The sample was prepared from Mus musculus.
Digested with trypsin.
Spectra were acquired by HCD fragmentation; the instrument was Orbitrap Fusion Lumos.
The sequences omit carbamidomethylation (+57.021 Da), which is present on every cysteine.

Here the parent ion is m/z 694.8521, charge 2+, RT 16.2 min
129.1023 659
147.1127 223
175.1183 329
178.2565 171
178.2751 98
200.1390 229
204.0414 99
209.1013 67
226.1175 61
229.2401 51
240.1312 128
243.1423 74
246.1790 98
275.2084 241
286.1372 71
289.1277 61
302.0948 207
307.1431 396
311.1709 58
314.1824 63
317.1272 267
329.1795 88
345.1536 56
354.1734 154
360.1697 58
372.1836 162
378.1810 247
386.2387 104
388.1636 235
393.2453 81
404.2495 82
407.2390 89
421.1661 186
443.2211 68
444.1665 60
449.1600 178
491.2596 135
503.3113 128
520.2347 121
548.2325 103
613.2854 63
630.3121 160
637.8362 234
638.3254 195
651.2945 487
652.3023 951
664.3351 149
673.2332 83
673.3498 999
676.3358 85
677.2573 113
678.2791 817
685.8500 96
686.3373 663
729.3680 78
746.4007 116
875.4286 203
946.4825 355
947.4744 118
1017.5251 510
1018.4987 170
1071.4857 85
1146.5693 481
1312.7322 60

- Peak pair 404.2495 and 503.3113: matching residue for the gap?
  Difference 99.0618, in line with valine (V) (residue mass 99.0684).

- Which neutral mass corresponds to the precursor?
  By the relation M = (m/z − 1.00728) × 2, M is 1387.690 Da.

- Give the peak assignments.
  y1+ 147.1127 | y2+ 275.2084 | y3+ 404.2495 | y4+ 503.3113 | y6+ 746.4007 | y8+ 946.4825 | y9+ 1017.5251 | y10+ 1146.5693 | y11++ 637.8362 | b2+ 243.1423 | b3+ 372.1836 | b4+ 443.2211 | y1-H2O+ 129.1023 | y3-H2O+ 386.2387 | y6-NH3+ 729.3680 | b2-NH3+ 226.1175 | b3-H2O+ 354.1734 | b11-NH3++ 613.2854 | parent-H2O++ 685.8500 | parent-NH3++ 686.3373 | internal KEA-H2O 311.1709 | internal KEA 329.1795

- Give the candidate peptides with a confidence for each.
  [Carbamyl]-AKEAAEQDVEKK (fairly high, 85%)